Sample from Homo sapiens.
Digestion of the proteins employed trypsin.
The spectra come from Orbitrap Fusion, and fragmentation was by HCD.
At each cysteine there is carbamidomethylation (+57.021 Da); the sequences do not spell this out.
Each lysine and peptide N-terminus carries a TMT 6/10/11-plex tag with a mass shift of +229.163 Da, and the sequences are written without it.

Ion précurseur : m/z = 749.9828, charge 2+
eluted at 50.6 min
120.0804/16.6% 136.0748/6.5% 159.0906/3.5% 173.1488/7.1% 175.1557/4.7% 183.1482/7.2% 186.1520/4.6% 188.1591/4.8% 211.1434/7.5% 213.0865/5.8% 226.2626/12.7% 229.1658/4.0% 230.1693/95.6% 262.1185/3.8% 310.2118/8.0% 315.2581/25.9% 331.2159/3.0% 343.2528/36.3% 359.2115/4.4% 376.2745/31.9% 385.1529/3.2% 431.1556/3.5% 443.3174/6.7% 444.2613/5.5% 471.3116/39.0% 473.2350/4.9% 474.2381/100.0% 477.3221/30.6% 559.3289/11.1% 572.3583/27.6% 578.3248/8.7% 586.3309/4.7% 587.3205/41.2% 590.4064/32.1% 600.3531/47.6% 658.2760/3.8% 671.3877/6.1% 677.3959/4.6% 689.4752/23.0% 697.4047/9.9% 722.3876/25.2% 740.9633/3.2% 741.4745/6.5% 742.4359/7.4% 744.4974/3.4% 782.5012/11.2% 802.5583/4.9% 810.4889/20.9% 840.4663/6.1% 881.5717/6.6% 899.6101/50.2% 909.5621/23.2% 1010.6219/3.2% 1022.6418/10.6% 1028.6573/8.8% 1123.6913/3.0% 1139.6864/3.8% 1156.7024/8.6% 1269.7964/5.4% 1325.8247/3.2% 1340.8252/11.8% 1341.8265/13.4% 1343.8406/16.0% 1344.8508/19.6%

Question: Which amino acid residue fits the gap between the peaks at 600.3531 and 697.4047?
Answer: The spacing comes out at 97.0516. That corresponds to proline (P), residue mass 97.0528.

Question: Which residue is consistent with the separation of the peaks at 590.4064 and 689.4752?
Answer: Here the gap is 99.0688, a match for valine (V) with its residue mass of 99.0684.

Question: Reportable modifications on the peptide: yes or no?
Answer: Negative.

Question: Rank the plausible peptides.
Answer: LQEPIVLTK
Reliability: almost certain
Runners-up: none

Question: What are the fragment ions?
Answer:
| m/z | ion |
|---|---|
| 183.1482 | internal PI-CO |
| 211.1434 | internal PI |
| 230.1693 | tag ion |
| 310.2118 | internal PIV |
| 315.2581 | a1 |
| 343.2528 | b1 |
| 376.2745 | y1 |
| 443.3174 | a2 |
| 471.3116 | b2 |
| 477.3221 | y2 |
| 572.3583 | a3 |
| 590.4064 | y3 |
| 600.3531 | b3 |
| 689.4752 | y4 |
| 697.4047 | b4 |
| 741.4745 | prec-NH3++ |
| 802.5583 | y5 |
| 810.4889 | b5 |
| 899.6101 | y6 |
| 909.5621 | b6 |
| 1022.6418 | b7 |
| 1028.6573 | y7 |
| 1123.6913 | b8 |
| 1139.6864 | y8-NH3 |
| 1156.7024 | y8 |